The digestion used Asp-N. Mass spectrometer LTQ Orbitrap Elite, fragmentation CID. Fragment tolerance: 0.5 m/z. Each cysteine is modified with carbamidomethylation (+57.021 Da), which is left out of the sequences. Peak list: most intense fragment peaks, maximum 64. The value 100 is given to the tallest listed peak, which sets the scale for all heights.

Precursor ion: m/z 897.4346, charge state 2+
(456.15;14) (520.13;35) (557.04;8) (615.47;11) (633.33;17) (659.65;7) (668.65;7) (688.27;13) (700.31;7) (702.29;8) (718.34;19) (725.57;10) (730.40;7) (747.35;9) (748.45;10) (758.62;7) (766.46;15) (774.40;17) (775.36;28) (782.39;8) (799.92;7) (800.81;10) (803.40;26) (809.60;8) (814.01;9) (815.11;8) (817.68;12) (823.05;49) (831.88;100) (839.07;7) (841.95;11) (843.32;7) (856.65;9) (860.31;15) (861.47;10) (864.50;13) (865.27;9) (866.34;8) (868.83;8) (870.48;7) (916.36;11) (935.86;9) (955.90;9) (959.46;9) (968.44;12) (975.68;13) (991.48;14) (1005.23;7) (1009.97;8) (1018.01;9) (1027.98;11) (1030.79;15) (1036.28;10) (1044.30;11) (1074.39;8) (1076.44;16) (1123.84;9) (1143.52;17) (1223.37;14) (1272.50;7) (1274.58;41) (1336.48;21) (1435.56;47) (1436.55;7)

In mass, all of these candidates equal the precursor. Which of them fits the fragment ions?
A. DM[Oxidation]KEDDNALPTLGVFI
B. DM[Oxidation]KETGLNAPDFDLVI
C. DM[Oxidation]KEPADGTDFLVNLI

Option C.

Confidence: 99%
Ions assigned:
831.88 → b15++
823.05 → b15-H2O++
1435.56 → b13
1274.58 → y12
520.13 → b4
775.36 → a7 or b14++
803.40 → b7
1336.48 → b12
718.34 → y6
1076.44 → b10
766.46 → y14++ or b14-H2O++
860.31 → b8
991.48 → y9
1223.37 → b11
688.27 → b6
861.47 → b8 isotope
843.32 → b8-NH3
700.31 → y6-H2O
1436.55 → b13 isotope